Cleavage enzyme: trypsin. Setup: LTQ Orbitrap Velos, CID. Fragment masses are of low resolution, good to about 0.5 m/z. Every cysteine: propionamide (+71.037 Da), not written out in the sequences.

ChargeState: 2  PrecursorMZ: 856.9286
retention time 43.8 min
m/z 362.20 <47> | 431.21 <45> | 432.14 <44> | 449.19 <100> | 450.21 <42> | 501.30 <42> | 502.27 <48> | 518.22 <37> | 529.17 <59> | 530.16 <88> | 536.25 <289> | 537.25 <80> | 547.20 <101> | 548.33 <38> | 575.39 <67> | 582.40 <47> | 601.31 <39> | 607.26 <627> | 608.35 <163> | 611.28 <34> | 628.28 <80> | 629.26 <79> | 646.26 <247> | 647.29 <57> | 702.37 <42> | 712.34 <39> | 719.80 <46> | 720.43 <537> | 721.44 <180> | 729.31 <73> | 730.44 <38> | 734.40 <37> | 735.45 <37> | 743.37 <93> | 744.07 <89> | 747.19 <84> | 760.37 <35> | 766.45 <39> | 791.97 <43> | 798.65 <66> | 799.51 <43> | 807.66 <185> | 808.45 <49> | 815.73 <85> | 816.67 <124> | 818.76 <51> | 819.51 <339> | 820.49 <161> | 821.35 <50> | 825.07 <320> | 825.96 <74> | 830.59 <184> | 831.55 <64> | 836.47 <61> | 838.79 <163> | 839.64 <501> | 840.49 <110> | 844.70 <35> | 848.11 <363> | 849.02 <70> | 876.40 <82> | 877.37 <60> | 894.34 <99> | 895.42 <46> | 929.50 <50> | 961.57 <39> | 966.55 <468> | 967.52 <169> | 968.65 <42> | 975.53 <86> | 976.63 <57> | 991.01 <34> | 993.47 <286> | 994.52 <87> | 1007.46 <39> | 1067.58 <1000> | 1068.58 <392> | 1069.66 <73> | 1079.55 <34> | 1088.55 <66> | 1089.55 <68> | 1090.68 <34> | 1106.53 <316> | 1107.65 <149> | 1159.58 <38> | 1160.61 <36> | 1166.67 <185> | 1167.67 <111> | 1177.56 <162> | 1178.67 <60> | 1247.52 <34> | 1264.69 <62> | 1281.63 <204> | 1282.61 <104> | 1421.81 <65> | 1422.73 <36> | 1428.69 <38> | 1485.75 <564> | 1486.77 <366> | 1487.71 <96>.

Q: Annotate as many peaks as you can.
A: y3+ at 362.20; y4+ at 449.19; y5+ at 536.25; y6+ at 607.26; y7+ at 720.43; y8+ at 819.51; y9+ at 966.55; y10+ at 1067.58; y11+ at 1166.67; y12+ at 1281.63; y13+ at 1428.69; y14+ at 1485.75; y14++ at 743.37; y15++ at 807.66; b5+ at 547.20; b6+ at 646.26; b7+ at 747.19; b8+ at 894.34; b9+ at 993.47; b10+ at 1106.53; b11+ at 1177.56; y4-H2O+ at 431.21; y5-H2O+ at 518.22; y7-H2O+ at 702.37; b5-H2O+ at 529.17; b5-NH3+ at 530.16; b6-H2O+ at 628.28; b7-H2O+ at 729.31; b8-H2O+ at 876.40; b9-H2O+ at 975.53; b10-H2O+ at 1088.55; b10-NH3+ at 1089.55; b11-H2O+ at 1159.58; b12-NH3+ at 1247.52; p-H2O++ at 848.11; y4+ isotope at 450.21; y5+ isotope at 537.25; b5+ isotope at 548.33; y6+ isotope at 608.35; b6+ isotope at 647.29; y7+ isotope at 721.44; y8+ isotope at 820.49; b8+ isotope at 895.42; y9+ isotope at 967.52; b9-H2O+ isotope at 976.63; b9+ isotope at 994.52; y10+ isotope at 1068.58; b10-NH3+ isotope at 1090.68; b10+ isotope at 1107.65; y11+ isotope at 1167.67; b11+ isotope at 1178.67; y12+ isotope at 1282.61; y14+ isotope at 1486.77

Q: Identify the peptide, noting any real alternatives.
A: VQGM[+15.9949]DVTFVIASSSQK
Posterior probability: 99%
Runners-up: none in contention

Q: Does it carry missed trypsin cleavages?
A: None were missed.

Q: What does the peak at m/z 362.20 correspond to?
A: The signal at m/z 362.20 corresponds to y3+, namely the last 3 residues (SQK), charge 1+.

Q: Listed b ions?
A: b5, b6, b7, b8, b9, b10 and b11.

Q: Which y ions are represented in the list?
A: y3, y4, y5, y6, y7, y8, y9, y10, y11, y12, y13, y14 and y15.